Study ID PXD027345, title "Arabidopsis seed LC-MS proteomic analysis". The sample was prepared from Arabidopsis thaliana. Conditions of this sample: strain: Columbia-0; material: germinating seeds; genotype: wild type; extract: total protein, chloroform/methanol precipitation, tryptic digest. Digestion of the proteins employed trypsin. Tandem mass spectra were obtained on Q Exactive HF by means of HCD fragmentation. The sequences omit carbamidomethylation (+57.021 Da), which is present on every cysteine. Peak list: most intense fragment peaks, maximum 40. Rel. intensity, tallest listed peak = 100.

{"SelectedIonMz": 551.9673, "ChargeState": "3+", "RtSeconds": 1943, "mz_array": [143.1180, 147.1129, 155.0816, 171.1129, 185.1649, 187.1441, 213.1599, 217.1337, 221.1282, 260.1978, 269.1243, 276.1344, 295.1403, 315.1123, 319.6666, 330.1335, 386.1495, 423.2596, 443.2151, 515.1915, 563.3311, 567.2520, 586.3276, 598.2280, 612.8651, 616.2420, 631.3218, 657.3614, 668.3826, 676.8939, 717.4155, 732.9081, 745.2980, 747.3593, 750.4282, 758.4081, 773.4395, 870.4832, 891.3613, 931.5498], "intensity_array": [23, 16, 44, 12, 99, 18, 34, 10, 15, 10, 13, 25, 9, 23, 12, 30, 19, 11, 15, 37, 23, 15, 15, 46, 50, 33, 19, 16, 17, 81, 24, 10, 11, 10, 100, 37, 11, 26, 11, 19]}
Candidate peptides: {"LVPGNSAGTVTAYYLK": "good, 90%"}
Mods: none
Elemental formula: C76H120N18O23
Monoisotopic mass: 1652.8774 Da
Explained intensity: 24%
Backbone bonds with an ion: 7 of 15
Source protein: Probable xyloglucan endotransglucosylase/hydrolase protein 25 (XTH25, Q38907)
Taxon: Arabidopsis thaliana
Peaks accounted for:
- y1 +K, 147.1129
- y2 +L, 260.1978
- y3 +Y, 423.2596
- y4 +Y, 586.3276
- y5 +A, 657.3614
- y6 +T, 758.4081
- b2 +LV, 213.1599
- a2, 185.1649
- int(PGN), 269.1243